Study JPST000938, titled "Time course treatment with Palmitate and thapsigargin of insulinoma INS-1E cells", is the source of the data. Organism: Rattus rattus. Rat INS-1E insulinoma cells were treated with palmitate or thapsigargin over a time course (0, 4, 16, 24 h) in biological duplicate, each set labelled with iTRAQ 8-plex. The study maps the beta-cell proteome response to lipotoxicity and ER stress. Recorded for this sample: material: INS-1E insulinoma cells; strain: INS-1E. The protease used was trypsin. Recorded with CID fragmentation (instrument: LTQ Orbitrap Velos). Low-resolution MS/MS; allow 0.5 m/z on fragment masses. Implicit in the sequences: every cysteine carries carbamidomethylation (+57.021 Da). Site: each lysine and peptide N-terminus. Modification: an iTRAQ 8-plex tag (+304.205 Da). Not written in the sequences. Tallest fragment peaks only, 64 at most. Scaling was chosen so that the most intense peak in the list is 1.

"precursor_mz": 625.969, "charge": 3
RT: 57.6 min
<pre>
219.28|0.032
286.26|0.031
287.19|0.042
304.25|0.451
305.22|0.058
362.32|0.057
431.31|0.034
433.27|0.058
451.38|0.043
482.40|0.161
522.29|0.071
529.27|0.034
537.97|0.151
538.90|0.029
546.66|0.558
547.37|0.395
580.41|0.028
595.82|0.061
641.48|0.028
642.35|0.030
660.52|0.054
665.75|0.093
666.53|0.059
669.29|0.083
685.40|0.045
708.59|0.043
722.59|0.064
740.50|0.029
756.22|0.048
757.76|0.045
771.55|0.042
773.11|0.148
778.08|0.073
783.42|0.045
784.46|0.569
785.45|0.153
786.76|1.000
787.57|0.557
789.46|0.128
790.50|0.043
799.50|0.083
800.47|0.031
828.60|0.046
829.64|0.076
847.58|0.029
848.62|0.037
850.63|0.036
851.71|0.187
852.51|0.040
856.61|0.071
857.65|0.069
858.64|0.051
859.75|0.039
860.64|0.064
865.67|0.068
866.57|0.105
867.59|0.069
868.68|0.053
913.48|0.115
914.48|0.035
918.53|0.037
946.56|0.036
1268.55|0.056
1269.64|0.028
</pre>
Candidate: GCFDEFNRLEER
Match probability: 99%
PTMs: only the fixed ones
Chemical formula: C73[13C]7H122N23[15N]O26S
Monoisotopic mass: 1874.8888 Da
Neutral mass: 1874.885 Da
Specificity: one end was not made by the enzyme
Fragment annotation:
- 286.26: y2-H2O
- 287.19: y2-NH3
- 304.25: y2
- 362.32: b1
- 433.27: y3
- 482.40: y7²⁺
- 522.29: b2
- 537.97: y8-H2O²⁺
- 546.66: y8²⁺
- 641.48: a3
- 665.75: b8²⁺
- 685.40: y5-NH3
- 722.59: b9²⁺
- 784.46: b4
- 785.45: b4 isotope
- 786.76: b10²⁺
- 799.50: y6-NH3
- 800.47: y6-NH3 isotope
- 851.71: b11²⁺
- 913.48: b5
- 914.48: b5 isotope
- 946.56: y7-NH3